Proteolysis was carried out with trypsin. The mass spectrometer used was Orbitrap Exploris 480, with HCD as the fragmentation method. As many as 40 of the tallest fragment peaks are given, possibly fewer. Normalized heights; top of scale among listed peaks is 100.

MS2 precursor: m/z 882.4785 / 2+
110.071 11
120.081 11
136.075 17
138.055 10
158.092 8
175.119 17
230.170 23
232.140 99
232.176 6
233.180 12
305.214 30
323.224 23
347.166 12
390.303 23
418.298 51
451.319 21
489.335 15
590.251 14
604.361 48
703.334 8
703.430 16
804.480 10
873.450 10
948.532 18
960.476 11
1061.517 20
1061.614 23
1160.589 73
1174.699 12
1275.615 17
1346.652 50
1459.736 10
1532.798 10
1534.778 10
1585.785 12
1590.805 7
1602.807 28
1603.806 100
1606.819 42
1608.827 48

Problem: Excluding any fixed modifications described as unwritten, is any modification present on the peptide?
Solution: Yes. Modification entry: a TMTpro tag on the N-terminus.

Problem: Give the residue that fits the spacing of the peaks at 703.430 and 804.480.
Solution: Delta = 101.050; match: threonine (T) (residue mass 101.048).

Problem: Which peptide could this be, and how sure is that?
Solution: (tmtpro)-IADVTSGLIGGEDGR
Chance of being right: 0.99
Competing matches: n/a

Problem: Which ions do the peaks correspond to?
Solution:
158.092 → y1-NH3
175.119 → y1
232.140 → y2
305.214 → tag ion
347.166 → y3
390.303 → a1
418.298 → b1
489.335 → b2
590.251 → y6
604.361 → b3
703.334 → y7
703.430 → b4
804.480 → b5
948.532 → b7
960.476 → y10
1061.517 → y11
1061.614 → b8
1160.589 → y12
1174.699 → b9
1275.615 → y13
1346.652 → y14
1532.798 → b13

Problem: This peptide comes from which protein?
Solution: Phosphatidylinositol-glycan-specific phospholipase D (GPLD1, P80108), residues 743 to 757.

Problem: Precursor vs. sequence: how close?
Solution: The calculated value is m/z 882.4766, and the resulting error is +2.2 ppm.

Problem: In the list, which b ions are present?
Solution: b1, b2, b3, b4, b5, b7, b8, b9 and b13.

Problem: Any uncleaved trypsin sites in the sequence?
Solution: The peptide contains none.